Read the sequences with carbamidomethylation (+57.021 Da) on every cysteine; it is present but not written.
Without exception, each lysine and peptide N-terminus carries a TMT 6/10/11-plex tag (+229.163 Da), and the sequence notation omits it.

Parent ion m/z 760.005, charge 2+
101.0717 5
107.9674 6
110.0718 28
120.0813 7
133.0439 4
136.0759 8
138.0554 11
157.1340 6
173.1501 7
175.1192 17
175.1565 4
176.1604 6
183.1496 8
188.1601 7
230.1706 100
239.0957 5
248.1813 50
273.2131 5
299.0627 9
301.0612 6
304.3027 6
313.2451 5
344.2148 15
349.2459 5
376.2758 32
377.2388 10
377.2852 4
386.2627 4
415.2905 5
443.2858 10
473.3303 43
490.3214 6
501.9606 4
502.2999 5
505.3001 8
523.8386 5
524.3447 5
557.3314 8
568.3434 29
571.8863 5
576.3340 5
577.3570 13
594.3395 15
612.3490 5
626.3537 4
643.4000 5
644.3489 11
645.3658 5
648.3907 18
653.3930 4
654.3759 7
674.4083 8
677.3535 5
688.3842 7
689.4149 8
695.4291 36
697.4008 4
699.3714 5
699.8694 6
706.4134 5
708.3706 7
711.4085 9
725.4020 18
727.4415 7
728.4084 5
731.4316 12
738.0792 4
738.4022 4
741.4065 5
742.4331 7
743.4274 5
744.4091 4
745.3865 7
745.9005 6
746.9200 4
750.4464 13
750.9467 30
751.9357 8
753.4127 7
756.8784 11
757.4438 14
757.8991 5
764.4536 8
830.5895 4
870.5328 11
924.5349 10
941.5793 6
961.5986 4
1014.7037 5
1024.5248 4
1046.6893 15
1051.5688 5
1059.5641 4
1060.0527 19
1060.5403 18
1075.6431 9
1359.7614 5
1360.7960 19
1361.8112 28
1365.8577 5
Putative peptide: FQALKPK
Confidence in the match: probable, 90%
Other contenders: -
PTMs: only the fixed ones
Calculated mass: 1517.9902 Da
Intensity explained: 25%
Bond coverage: 6 of 6
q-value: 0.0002
Protein match: EH domain-containing protein 1 (Ehd1, Q641Z6)
Location: 371-377
Species: Rattus norvegicus
Observed mass: 1517.995 Da
Stretches of unproven order: none
Peak labels: 101.0717 (imm. Q) | 120.0813 (imm. F) | 230.1706 (cleaved tag) | 349.2459 (a1) | 376.2758 (y1) | 377.2388 (b1) | 473.3303 (y2) | 505.3001 (b2) | 523.8386 (b5++) | 524.3447 (b5++ isotope) | 571.8863 (y6++) | 576.3340 (b3) | 689.4149 (b4) | 830.5895 (y3) | 1014.7037 (y5) | 1046.6893 (b5)

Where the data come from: The sample was sourced from Rattus norvegicus. Digestion was done with trypsin. The instrument in this experiment was Q Exactive HF; ions were fragmented by HCD.